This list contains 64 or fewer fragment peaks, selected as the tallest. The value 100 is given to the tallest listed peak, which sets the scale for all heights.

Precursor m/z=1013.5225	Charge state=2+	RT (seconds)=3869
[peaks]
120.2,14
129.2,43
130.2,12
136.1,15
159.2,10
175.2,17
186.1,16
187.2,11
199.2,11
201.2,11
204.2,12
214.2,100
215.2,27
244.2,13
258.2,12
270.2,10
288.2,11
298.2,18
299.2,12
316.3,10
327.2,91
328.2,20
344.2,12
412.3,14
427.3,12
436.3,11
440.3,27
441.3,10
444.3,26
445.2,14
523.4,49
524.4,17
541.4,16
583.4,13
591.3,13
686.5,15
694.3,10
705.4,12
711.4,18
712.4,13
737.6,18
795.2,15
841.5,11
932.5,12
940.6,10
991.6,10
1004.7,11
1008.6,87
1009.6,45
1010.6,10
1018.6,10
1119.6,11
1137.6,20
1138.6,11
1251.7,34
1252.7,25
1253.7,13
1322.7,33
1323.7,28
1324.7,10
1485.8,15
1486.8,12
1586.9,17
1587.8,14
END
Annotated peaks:
175.2  y1 +R
436.3  y3 +NF
583.4  y4 +F
711.4  y5 +Q
1008.6  y8 +PTV
1137.6  y9 +E
1251.7  y10 +N
1322.7  y11 +A
1485.8  y12 +Y
1586.9  y13 +T
214.2  b2 +[Carbamidomethyl]-VG
327.2  b3 +L
440.3  b4 +I
541.4  b5 +T
1018.6  b9
694.3  y5-NH3
991.6  y8-NH3
1119.6  y9-H2O
523.4  b5-H2O
686.5  b6-H2O
129.2  a1
186.1  a2
412.3  a4
1004.7  parent-H2O^2
120.2  imm F
136.1  imm Y
441.3  b4 isotope
524.4  b5-H2O isotope
1009.6  y8 isotope
1138.6  y9 isotope
1252.7  y10 isotope
1323.7  y11 isotope
1486.8  y12 isotope
1587.8  y13 isotope
Candidate: [Carbamidomethyl]-VGLITYANEPTVQFNFR
Assignment confidence: 70%
Measured neutral mass: 2025.030 Da

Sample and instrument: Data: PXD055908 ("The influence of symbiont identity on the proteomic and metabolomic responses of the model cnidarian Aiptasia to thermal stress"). The analysed material came from Exaiptasia diaphana. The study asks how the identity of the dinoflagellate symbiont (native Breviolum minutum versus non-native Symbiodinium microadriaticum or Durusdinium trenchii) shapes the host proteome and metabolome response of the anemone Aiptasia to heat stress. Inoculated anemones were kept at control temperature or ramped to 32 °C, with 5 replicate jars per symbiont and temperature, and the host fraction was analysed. Recorded for this sample: material: host tissue fraction (symbionts removed). Digestion protease: trypsin. The mass spectrometer used was Orbitrap Fusion Lumos, with HCD as the fragmentation method. Fragment masses are of low resolution, good to about 0.5 m/z.